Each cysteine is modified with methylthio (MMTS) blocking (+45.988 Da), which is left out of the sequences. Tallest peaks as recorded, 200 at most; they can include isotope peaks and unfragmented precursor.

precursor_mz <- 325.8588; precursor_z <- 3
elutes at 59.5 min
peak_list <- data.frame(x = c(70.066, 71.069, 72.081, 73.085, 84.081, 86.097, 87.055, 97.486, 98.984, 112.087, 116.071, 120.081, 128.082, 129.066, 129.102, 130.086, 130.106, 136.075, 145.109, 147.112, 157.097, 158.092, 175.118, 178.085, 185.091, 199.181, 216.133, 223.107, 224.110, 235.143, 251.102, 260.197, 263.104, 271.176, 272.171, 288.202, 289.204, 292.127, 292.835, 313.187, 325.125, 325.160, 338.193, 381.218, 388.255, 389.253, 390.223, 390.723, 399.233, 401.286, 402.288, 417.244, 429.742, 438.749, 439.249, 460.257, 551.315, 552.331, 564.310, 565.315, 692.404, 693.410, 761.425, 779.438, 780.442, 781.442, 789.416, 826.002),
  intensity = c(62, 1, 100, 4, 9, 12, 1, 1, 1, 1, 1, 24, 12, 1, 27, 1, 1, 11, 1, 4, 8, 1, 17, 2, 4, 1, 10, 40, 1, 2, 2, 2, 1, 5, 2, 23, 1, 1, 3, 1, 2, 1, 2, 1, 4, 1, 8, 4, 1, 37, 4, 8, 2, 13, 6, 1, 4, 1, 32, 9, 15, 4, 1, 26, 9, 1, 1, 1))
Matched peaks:
175.118,y1
288.202,y2
417.244,y3
564.310,y4
692.404,y5
779.438,y6
390.223,y6^2
438.749,y7^2
292.835,y7^3
158.092,y1-NH3
271.176,y2-NH3
399.233,y3-H2O
338.193,y5-NH3^2
761.425,y6-H2O
381.218,y6-H2O^2
429.742,y7-H2O^2
157.097,int PS-CO
185.091,int PS
216.133,int SK
313.187,int PSK
460.257,int PSKF
70.066,Imm-P
72.081,Imm-V
84.081,Imm-K-NH3
86.097,Imm-L/I
112.087,Imm-R-NH3
120.081,Imm-F
71.069,Imm-P M+1
73.085,Imm-V M+1
289.204,y2 M+1
390.723,y6^2 M+1
439.249,y7^2 M+1
565.315,y4 M+1
693.410,y5 M+1
780.442,y6 M+1
781.442,y6 M+2
First choice: VPSKFELR
Certainty: 0.99
Elemental formula: C45H74N12O12; Calculated mass: 974.5549 Da; Mass error: -0.4 ppm; Share of listed intensity explained: 72%; Species: Saccharomyces cerevisiae; Residues the ladder does not order: none

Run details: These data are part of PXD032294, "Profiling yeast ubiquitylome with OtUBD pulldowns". Source species: Saccharomyces cerevisiae. Sample details: material: whole cell lysate, affinity pulldown eluate; medium: YPD; time: mid-exponential phase. Digestion was done with trypsin. Source instrument: Q Exactive.